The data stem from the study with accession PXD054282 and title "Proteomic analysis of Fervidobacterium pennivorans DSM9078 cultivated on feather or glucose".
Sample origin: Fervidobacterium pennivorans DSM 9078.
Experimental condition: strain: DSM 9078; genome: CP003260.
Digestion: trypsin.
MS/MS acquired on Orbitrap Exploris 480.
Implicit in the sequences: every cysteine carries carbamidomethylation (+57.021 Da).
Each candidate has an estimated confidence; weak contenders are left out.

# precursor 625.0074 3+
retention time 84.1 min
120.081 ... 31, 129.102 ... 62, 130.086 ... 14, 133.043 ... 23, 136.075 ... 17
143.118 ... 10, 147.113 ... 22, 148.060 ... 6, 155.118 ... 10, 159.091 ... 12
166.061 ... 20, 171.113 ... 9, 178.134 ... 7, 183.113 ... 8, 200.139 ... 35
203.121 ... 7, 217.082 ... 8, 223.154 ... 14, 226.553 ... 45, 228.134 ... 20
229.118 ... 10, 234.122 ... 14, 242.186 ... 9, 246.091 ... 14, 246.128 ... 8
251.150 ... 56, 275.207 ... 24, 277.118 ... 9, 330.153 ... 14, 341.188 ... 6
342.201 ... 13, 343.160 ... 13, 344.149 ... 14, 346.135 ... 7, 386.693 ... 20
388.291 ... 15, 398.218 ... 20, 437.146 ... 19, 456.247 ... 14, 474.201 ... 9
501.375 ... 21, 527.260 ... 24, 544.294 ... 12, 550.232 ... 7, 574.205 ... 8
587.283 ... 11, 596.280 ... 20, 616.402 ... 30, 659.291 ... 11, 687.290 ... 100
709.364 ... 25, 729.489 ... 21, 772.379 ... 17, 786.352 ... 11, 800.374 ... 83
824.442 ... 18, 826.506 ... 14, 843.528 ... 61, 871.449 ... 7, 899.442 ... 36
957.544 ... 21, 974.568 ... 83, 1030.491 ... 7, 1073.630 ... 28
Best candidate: LHFECIVMNLDLLKK
Certainty: firm, 99%
Mods: only the fixed ones
Chemical formula: C85H141N21O22S2
Calculated mass: 1872.0001 Da
Error: +0.1 ppm
Order taken from the database: L1-H2
Fragment ions: [(120.081, "imm(F)"), (129.102, "y1-18"), (130.086, "y1-17"), (133.043, "imm(C(cam))"), (147.113, "y1"), (200.139, "internal-NL-28"), (223.154, "a2"), (228.134, "internal-NL"), (229.118, "internal-LD"), (242.186, "internal-LK"), (246.091, "internal-MN"), (251.150, "b2"), (275.207, "y2"), (277.118, "internal-FE"), (342.201, "internal-LDL"), (343.160, "internal-NLD"), (344.149, "b5^2+"), (388.291, "y3"), (398.218, "b3"), (437.146, "internal-FEC"), (456.247, "internal-NLDL"), (474.201, "internal-MNLD"), (501.375, "y4"), (527.260, "b4"), (550.232, "internal-FECI"), (574.205, "internal-HFEC"), (616.402, "y5"), (687.290, "b5"), (729.489, "y6"), (772.379, "a6"), (800.374, "b6"), (826.506, "y7-17"), (843.528, "y7"), (871.449, "a7"), (899.442, "b7"), (957.544, "y8-17"), (974.568, "y8"), (1030.491, "b8"), (1073.630, "y9")]